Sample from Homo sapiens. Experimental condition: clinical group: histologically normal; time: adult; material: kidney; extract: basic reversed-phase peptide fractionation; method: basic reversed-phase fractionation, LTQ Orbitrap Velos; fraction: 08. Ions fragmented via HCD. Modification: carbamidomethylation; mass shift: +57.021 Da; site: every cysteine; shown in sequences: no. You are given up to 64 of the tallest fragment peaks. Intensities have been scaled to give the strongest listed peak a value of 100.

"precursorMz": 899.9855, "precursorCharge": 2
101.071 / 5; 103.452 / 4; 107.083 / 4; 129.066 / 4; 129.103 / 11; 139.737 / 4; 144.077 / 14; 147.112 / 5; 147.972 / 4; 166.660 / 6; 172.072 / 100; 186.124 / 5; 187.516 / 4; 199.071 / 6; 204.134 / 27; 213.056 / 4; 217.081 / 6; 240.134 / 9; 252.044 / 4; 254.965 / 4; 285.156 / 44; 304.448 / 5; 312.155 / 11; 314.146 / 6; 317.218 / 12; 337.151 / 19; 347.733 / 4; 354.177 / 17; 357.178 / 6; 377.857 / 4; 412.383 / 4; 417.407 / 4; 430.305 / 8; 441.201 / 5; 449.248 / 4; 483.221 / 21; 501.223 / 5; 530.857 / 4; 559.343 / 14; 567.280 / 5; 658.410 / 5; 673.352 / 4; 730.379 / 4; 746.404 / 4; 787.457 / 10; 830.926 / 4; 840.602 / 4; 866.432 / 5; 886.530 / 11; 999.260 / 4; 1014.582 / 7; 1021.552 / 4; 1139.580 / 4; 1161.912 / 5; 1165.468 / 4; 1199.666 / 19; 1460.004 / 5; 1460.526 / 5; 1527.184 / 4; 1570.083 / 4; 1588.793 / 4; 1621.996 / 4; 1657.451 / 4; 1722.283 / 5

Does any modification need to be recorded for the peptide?
Yes, carbamylation on the N-terminus.

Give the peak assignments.
y1+ +K (147.112), y2+ +G (204.134), y3+ +L (317.218), y4+ +L (430.305), y5+ +E (559.343), y6+ +V (658.410), y7+ +E (787.457), y8+ +V (886.530), y9+ +Q (1014.582), y11+ +GQ (1199.666), b1+ +[Carbamyl]-Q (172.072), b2+ +L (285.156), b4+ +SE (501.223), y1-H2O+ (129.103), y2-H2O+ (186.124), b3-H2O+ (354.177), b4-H2O+ (483.221), a1+ (144.077), int. SE-H2O (199.071), int. SE (217.081), int. GQQ (314.146), int. QVE (357.178), Q immonium (101.071)

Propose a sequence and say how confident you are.
[Carbamyl]-QLSEVGQQVEVELLGK
Reliability: 0.99
Competing matches: n/a

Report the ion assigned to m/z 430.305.
The peak at m/z 430.305 is y4+: the last 4 residues (LLGK), charge 1+.

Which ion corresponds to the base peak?
The ion b1+ accounts for m/z 172.072: the first residue (Q), charge 1+.

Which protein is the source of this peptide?
Dimethylglycine dehydrogenase, mitochondrial (DMGDH, Q9UI17), residues 821 to 836.